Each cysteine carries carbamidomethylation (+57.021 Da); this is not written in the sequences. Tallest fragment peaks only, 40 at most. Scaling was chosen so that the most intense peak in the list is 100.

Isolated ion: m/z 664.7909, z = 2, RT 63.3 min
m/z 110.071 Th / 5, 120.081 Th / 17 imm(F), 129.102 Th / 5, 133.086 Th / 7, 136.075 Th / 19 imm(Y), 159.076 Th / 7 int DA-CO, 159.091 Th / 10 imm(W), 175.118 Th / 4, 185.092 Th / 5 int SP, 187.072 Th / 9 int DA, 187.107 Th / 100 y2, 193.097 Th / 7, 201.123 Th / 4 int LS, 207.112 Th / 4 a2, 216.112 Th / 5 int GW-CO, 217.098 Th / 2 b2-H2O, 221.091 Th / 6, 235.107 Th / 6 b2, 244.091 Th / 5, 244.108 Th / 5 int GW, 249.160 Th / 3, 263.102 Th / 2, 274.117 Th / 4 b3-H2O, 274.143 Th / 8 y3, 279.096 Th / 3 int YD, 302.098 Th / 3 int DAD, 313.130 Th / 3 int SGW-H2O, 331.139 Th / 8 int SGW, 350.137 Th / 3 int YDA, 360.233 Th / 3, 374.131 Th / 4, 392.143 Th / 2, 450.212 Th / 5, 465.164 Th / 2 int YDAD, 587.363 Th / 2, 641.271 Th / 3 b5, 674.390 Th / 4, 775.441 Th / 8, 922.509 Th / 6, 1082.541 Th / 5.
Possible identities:
- FSGWYDADLSPA [65%]
Measured neutral mass: 1327.567 Da

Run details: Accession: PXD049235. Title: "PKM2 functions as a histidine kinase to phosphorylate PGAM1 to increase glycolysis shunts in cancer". Organism: Homo sapiens. Sample conditions: strain: A549; material: cells; extract: PGAM1 immunoprecipitate, in-gel digest. The peptides result from digestion with trypsin. Acquisition: HCD on Q Exactive HF.